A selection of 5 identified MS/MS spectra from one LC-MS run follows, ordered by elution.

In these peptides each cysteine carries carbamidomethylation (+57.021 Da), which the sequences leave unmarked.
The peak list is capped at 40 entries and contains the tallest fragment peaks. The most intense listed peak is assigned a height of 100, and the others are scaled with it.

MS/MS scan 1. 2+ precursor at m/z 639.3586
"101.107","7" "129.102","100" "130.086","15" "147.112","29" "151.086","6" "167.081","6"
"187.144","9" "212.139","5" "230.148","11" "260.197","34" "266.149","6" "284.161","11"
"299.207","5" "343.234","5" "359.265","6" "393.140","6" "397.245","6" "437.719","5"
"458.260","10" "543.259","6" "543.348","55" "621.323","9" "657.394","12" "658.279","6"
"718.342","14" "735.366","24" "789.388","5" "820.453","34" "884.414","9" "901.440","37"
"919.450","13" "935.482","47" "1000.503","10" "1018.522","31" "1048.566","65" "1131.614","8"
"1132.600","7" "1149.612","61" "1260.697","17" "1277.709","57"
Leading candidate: KTIDYNPSVIK
P(correct): 99%
Error: -0.0 ppm
Annotation: 101.107 [a1]; 129.102 [y1-H2O]; 130.086 [y1-NH3]; 147.112 [y1]; 212.139 [b2-H2O]; 230.148 [b2]; 260.197 [y2]; 266.149 [internal PSV-H2O]; 284.161 [internal PSV]; 343.234 [b3]; 359.265 [y3]; 393.140 [internal DYN]; 397.245 [internal PSVI]; 458.260 [b4]; 543.348 [y5]; 621.323 [b5]; 657.394 [y6]; 718.342 [b6-NH3]; 735.366 [b6]; 820.453 [y7]; 901.440 [b8-H2O]; 919.450 [b8]; 935.482 [y8]; 1000.503 [b9-H2O]; 1018.522 [b9]; 1048.566 [y9]; 1149.612 [y10]; 1277.709 [precursor]

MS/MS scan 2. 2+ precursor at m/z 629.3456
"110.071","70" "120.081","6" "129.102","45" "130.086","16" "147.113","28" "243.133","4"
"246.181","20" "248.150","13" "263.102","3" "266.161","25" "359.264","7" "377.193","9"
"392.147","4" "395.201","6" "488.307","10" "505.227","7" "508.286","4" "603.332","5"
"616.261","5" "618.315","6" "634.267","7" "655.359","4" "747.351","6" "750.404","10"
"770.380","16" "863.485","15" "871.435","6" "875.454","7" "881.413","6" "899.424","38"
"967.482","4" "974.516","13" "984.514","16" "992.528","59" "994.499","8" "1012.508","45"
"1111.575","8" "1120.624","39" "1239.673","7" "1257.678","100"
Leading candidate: HKELFDELVK
P(correct): 99%
Error: +0.1 ppm
Annotation: 110.071 [H immonium]; 120.081 [F immonium]; 129.102 [y1-H2O]; 130.086 [y1-NH3]; 147.113 [y1]; 243.133 [internal EL]; 246.181 [y2]; 248.150 [b2-H2O]; 263.102 [internal FD]; 266.161 [b2]; 359.264 [y3]; 377.193 [b3-H2O]; 392.147 [internal FDE]; 395.201 [b3]; 488.307 [y4]; 505.227 [internal ELFD]; 508.286 [b4]; 603.332 [y5]; 655.359 [b5]; 750.404 [y6]; 770.380 [b6]; 863.485 [y7]; 871.435 [a7]; 881.413 [b7-H2O]; 899.424 [b7]; 974.516 [y8-H2O]; 984.514 [a8]; 992.528 [y8]; 994.499 [b8-H2O]; 1012.508 [b8]; 1111.575 [b9]; 1120.624 [y9]; 1257.678 [precursor]

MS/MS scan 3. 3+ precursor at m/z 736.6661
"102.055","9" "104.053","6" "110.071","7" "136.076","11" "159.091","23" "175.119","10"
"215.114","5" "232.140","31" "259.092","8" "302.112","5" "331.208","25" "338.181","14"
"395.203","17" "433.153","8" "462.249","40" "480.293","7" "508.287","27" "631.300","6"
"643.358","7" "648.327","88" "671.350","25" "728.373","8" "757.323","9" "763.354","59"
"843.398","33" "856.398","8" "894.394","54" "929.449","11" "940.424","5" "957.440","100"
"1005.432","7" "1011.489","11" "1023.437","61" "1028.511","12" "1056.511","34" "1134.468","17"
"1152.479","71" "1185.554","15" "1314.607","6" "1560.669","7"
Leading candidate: SLHGLYGDNVEEMDWMVGR
P(correct): 99%
Error: -0.5 ppm
Annotation: 102.055 [E immonium]; 104.053 [M immonium]; 110.071 [H immonium]; 136.076 [Y immonium]; 159.091 [W immonium]; 175.119 [y1]; 215.114 [y2-NH3]; 232.140 [y2]; 259.092 [internal EE]; 302.112 [internal DW]; 331.208 [y3]; 338.181 [b3]; 395.203 [b4]; 433.153 [internal MDW]; 462.249 [y4]; 480.293 [a5]; 508.287 [b5]; 631.300 [y5-NH3]; 643.358 [a6]; 648.327 [y5]; 671.350 [b6]; 728.373 [b7]; 763.354 [y6]; 843.398 [b8]; 894.394 [y7]; 929.449 [a9]; 957.440 [b9]; 1005.432 [y8-H2O]; 1023.437 [y8]; 1028.511 [a10]; 1056.511 [b10]; 1134.468 [y9-H2O]; 1152.479 [y9]; 1185.554 [b11]; 1560.669 [b14]

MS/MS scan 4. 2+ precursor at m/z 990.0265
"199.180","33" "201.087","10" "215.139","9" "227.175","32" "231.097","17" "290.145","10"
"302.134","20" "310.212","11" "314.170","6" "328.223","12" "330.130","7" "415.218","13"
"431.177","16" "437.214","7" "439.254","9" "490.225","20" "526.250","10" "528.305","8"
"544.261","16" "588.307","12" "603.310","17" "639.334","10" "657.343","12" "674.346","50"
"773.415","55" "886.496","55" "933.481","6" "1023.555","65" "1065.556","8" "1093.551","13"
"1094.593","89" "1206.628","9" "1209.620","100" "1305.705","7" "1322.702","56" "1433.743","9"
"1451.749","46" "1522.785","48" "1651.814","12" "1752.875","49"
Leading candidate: ILTEAEIDAHLVALAERD
P(correct): 99%
Error: +0.7 ppm
Annotation: 199.180 [a2]; 201.087 [internal EA]; 215.139 [internal LT]; 227.175 [b2]; 231.097 [internal TE]; 290.145 [y2]; 302.134 [internal TEA]; 310.212 [b3-H2O]; 314.170 [internal AEI]; 328.223 [b3]; 330.130 [internal EAE]; 415.218 [internal LTEA]; 431.177 [internal TEAE]; 437.214 [internal IDAH]; 439.254 [b4-H2O]; 490.225 [y4]; 528.305 [b5]; 603.310 [y5]; 639.334 [b6-H2O]; 657.343 [b6]; 674.346 [y6]; 773.415 [y7]; 886.496 [y8]; 933.481 [y17^2]; 1023.555 [y9]; 1065.556 [a10]; 1093.551 [b10]; 1094.593 [y10]; 1206.628 [b11]; 1209.620 [y11]; 1305.705 [b12]; 1322.702 [y12]; 1433.743 [y13-H2O]; 1451.749 [y13]; 1522.785 [y14]; 1651.814 [y15]; 1752.875 [y16]

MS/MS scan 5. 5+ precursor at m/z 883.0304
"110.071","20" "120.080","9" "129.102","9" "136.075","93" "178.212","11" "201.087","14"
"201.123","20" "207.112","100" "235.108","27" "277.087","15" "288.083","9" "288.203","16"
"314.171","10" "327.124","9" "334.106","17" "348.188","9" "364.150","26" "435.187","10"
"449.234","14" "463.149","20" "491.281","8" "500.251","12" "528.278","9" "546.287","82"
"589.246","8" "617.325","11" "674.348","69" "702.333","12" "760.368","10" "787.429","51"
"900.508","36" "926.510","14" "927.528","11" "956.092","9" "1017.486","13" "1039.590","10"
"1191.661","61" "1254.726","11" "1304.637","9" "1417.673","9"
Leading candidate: AYEALYNFSHFNPVQTQIFHTLYHTDCNVLLGAPTGSGK
P(correct): 90%
Error: -0.3 ppm
Annotation: 110.071 [H immonium]; 120.080 [F immonium]; 129.102 [y1-H2O]; 136.075 [Y immonium]; 201.087 [internal EA]; 207.112 [a2]; 235.108 [b2]; 314.171 [internal EAL]; 348.188 [y4]; 364.150 [b3]; 435.187 [b4]; 449.234 [y5]; 528.278 [y6-H2O]; 546.287 [y6]; 617.325 [y7]; 674.348 [y8]; 787.429 [y9]; 900.508 [y10]

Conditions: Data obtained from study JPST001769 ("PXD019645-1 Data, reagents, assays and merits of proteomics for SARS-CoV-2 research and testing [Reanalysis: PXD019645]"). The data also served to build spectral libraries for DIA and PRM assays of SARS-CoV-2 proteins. Proteins were cut into peptides with trypsin. MS used: Orbitrap Fusion Lumos.